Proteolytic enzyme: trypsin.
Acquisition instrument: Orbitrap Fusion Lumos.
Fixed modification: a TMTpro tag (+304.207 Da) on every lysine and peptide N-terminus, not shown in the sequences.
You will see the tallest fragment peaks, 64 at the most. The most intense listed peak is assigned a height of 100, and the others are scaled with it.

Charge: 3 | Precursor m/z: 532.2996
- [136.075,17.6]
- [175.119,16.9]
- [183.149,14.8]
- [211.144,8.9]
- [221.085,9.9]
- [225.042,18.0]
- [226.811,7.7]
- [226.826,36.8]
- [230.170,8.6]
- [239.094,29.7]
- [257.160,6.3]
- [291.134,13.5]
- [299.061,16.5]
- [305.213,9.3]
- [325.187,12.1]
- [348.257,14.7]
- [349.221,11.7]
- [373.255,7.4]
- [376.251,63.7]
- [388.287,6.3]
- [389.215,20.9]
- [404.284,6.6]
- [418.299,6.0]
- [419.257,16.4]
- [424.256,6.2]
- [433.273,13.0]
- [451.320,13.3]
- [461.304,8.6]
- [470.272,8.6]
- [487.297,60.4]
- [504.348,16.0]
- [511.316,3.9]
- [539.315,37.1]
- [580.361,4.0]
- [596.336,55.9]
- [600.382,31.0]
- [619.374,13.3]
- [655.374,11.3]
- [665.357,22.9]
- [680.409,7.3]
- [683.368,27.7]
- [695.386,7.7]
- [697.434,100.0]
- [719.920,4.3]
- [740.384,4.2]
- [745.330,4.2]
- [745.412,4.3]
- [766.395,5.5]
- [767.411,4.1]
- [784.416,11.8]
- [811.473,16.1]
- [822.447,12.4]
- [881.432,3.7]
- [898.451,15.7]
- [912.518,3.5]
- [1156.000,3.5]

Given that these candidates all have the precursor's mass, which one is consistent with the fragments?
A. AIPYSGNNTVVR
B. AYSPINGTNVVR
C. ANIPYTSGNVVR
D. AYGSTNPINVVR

Candidate D. Matches (b and y ions) = 3 for A, 5 for B, 4 for C and 14 for D.

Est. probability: 99%
Labelled peaks: 136.08 (imm. Y) | 175.12 (y1) | 183.15 (int(PI-CO)) | 211.14 (int(PI)) | 257.16 (y2-NH3) | 305.21 (cleaved tag) | 325.19 (int(NPI)) | 348.26 (a1) | 349.22 (y6++) | 373.26 (y3) | 376.25 (b1) | 424.26 (int(PINV)) | 470.27 (y4-NH3) | 487.30 (y4) | 511.32 (a2) | 539.32 (b2) | 596.34 (b3) | 600.38 (y5) | 655.37 (a4) | 665.36 (b4-H2O) | 680.41 (y6-NH3) | 683.37 (b4) | 697.43 (y6) | 784.42 (b5) | 811.47 (y7) | 881.43 (b6-NH3) | 898.45 (b6) | 912.52 (y8)